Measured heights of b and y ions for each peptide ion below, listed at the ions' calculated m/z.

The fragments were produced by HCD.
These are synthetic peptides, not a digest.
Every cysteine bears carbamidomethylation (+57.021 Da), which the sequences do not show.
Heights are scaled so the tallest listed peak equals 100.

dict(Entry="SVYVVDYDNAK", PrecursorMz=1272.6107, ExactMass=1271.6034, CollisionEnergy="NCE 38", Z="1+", peaks=[(147.113, 12, "y1"), (187.108, 50, "b2"), (218.150, 16, "y2"), (332.193, 16, "y3"), (350.171, 100, "b3"), (447.220, 11, "y4"), (449.239, 15, "b4"), (548.308, 1, "b5"), (610.283, 9, "y5"), (725.310, 5, "y6"), (824.378, 2, "y7")])

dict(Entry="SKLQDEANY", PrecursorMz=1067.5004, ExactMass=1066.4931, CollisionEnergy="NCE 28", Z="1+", peaks=[(216.134, 18, "b2"), (296.124, 6, "y2"), (329.218, 11, "b3"), (457.277, 36, "b4"), (572.304, 84, "b5"), (701.346, 55, "b6"), (739.289, 29, "y6"), (772.384, 99, "b7"), (852.373, 30, "y7"), (886.427, 100, "b8"), (980.468, 7, "y8")])

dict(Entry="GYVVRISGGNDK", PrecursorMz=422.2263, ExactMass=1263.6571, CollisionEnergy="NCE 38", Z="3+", peaks=[(147.113, 100, "y1"), (221.092, 53, "b2"), (262.140, 80, "y2"), (376.183, 13, "y3"), (423.725, 13, "y8++"), (433.204, 7, "y4"), (473.259, 67, "y9++"), (490.226, 27, "y5"), (522.793, 73, "y10++"), (575.330, 7, "b5"), (577.258, 33, "y6"), (690.342, 20, "y7")])

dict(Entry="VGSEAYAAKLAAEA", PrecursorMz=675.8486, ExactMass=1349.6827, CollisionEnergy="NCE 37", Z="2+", peaks=[(157.097, 100, "b2"), (219.098, 19, "y2"), (244.129, 59, "b3"), (290.135, 14, "y3"), (361.172, 3, "y4"), (373.172, 16, "b4"), (444.209, 14, "b5"), (474.256, 5, "y5"), (602.351, 38, "y6"), (607.272, 5, "b6"), (673.388, 35, "y7"), (678.309, 8, "b7"), (744.425, 30, "y8"), (749.346, 11, "b8"), (877.441, 5, "b9"), (907.488, 19, "y9"), (978.525, 8, "y10"), (990.525, 5, "b10"), (1061.563, 8, "b11")])

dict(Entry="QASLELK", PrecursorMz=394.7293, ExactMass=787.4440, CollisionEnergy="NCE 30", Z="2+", peaks=[(147.113, 74, "y1"), (200.103, 7, "b2"), (251.665, 3, "y4++"), (260.197, 100, "y2"), (295.181, 8, "y5++"), (330.700, 3, "y6++"), (389.239, 51, "y3"), (502.324, 36, "y4"), (589.356, 84, "y5"), (642.346, 3, "b6"), (660.393, 19, "y6")])

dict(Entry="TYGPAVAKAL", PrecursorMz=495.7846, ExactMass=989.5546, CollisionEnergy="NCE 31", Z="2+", peaks=[(132.102, 19, "y1"), (203.139, 11, "y2"), (265.118, 50, "b2"), (322.140, 21, "b3"), (331.234, 22, "y3"), (335.218, 56, "y7++"), (363.729, 24, "y8++"), (402.271, 36, "y4"), (430.237, 3, "b9++"), (445.261, 4, "y9++"), (490.230, 1, "b5"), (501.340, 19, "y5"), (572.377, 17, "y6"), (660.335, 2, "b7"), (669.429, 27, "y7"), (726.451, 100, "y8"), (859.467, 5, "b9"), (889.514, 4, "y9")])

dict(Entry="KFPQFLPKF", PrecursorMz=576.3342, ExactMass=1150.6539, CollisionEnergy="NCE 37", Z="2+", peaks=[(166.086, 12, "y1"), (276.171, 26, "b2"), (294.181, 32, "y2"), (391.234, 100, "y3"), (438.753, 18, "y7++"), (501.282, 6, "b4"), (504.318, 15, "y4"), (648.350, 9, "b5"), (651.386, 15, "y5"), (761.434, 18, "b6"), (779.445, 6, "y6"), (876.498, 53, "y7"), (1023.566, 6, "y8")])

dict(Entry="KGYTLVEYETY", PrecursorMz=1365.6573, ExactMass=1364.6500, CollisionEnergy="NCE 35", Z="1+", peaks=[(182.081, 4, "y1"), (186.124, 5, "b2"), (283.129, 11, "y2"), (349.187, 36, "b3"), (412.171, 1, "y3"), (450.235, 30, "b4"), (563.319, 84, "b5"), (662.387, 100, "b6"), (791.430, 64, "b7"), (954.493, 30, "b8"), (1083.536, 23, "b9"), (1184.583, 13, "b10")])

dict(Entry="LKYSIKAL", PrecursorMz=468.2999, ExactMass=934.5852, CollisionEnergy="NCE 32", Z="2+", peaks=[(132.102, 28, "y1"), (203.139, 27, "y2"), (242.186, 79, "b2"), (331.234, 75, "y3"), (402.753, 7, "b7++"), (405.250, 21, "b3"), (411.758, 52, "y7++"), (444.318, 17, "y4"), (492.282, 33, "b4"), (531.350, 27, "y5"), (605.366, 8, "b5"), (694.413, 100, "y6"), (733.461, 5, "b6"), (804.498, 5, "b7"), (822.508, 21, "y7")])

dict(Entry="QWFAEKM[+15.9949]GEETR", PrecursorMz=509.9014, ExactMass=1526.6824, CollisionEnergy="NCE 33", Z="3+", peaks=[(175.119, 13, "y1"), (276.167, 56, "y2"), (315.145, 9, "b2"), (369.658, 2, "y6++"), (405.209, 24, "y3"), (433.705, 42, "y7++"), (462.214, 5, "b3"), (498.227, 27, "y8++"), (533.745, 66, "y9++"), (534.252, 36, "y4"), (591.273, 100, "y5"), (607.280, 49, "y10++"), (662.293, 2, "b5"), (700.319, 2, "y11++"), (738.309, 48, "y6"), (866.404, 13, "y7"), (995.446, 6, "y8")])

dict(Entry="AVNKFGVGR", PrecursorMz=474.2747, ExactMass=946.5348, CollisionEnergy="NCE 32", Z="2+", peaks=[(171.113, 21, "b2"), (175.119, 10, "y1"), (232.140, 6, "y2"), (285.156, 6, "b3"), (331.209, 3, "y3"), (332.200, 9, "y6++"), (388.230, 57, "y4"), (389.222, 25, "y7++"), (413.251, 2, "b4"), (438.756, 7, "y8++"), (535.299, 100, "y5"), (560.319, 4, "b5"), (663.394, 30, "y6"), (777.437, 57, "y7"), (876.505, 1, "y8")])

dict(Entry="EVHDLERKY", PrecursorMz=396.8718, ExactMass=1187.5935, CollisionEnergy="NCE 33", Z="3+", peaks=[(182.081, 36, "y1"), (229.118, 8, "b2"), (233.642, 11, "y3++"), (298.164, 3, "y4++"), (310.176, 13, "y2"), (354.706, 23, "y5++"), (366.177, 10, "b3"), (412.219, 23, "y6++"), (440.220, 18, "b7++"), (466.277, 26, "y3"), (480.749, 100, "y7++"), (504.267, 39, "b8++"), (530.283, 5, "y8++"), (595.320, 51, "y4"), (708.404, 43, "y5"), (823.431, 74, "y6"), (879.432, 2, "b7")])